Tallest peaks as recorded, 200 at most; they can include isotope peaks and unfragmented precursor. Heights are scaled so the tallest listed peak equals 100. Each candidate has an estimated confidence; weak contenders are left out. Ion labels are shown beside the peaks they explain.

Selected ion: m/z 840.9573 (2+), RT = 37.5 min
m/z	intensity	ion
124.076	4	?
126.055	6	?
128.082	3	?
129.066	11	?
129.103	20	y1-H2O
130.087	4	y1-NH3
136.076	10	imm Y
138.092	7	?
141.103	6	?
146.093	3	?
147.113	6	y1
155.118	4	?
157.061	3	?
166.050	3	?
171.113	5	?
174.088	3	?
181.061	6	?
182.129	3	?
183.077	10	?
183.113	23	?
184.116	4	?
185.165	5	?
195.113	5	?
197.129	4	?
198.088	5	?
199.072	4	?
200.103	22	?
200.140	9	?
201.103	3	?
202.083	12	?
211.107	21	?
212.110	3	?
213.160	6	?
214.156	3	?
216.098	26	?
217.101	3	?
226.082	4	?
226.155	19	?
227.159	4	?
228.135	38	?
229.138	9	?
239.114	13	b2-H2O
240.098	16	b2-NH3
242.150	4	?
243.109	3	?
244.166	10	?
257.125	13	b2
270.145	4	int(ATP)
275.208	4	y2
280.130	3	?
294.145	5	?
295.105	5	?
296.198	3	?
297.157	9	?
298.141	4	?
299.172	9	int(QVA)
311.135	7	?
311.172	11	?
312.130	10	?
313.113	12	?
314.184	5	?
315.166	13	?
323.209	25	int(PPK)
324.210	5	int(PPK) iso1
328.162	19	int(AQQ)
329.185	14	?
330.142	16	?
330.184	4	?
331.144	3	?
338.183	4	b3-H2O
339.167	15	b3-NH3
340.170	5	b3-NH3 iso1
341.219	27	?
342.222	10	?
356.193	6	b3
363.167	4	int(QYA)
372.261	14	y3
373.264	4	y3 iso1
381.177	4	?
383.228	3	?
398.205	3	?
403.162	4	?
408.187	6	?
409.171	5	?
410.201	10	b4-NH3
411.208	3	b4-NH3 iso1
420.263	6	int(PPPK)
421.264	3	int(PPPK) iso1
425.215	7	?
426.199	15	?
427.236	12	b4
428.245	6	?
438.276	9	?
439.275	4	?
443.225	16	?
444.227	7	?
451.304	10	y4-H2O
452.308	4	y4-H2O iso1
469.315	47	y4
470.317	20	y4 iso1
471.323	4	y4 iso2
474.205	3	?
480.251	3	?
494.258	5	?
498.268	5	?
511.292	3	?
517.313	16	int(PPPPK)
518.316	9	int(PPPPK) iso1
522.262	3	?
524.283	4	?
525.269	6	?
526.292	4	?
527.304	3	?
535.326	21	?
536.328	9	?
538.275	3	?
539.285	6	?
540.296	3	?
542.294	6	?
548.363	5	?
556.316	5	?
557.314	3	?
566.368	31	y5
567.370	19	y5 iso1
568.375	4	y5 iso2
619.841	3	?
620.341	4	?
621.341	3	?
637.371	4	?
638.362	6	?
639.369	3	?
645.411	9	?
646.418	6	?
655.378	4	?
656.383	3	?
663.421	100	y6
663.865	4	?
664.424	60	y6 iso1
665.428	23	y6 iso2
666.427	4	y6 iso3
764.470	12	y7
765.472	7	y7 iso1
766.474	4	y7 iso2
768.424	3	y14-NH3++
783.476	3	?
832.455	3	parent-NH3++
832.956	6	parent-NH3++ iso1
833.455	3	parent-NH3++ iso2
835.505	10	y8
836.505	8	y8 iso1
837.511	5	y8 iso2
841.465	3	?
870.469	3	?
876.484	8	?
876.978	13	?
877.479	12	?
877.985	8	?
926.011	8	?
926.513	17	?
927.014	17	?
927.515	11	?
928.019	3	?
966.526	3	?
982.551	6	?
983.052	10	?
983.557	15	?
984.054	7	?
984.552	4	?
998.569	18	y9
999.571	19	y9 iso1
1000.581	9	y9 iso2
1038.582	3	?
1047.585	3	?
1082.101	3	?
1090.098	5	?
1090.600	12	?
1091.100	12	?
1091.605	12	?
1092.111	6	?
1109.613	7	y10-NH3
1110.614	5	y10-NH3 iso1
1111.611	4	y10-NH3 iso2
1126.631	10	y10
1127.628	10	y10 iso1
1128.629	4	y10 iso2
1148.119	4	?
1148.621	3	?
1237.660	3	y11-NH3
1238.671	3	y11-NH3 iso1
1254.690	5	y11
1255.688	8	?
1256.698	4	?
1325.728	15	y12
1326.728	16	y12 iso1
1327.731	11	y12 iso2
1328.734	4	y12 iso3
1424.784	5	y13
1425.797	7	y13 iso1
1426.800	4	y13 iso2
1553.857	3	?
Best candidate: QQVAQQYATPPPPKK
ID confidence: 0.98
Modifications: none
Error: +0.3 ppm
Explained intensity: 46%
Source protein: RING1 and YY1-binding protein (RYBP, Q8N488)
Residues: 64-78
Species: Homo sapiens
Neutral mass: 1679.900 Da

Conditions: This one is from Homo sapiens. Fragmentation: HCD.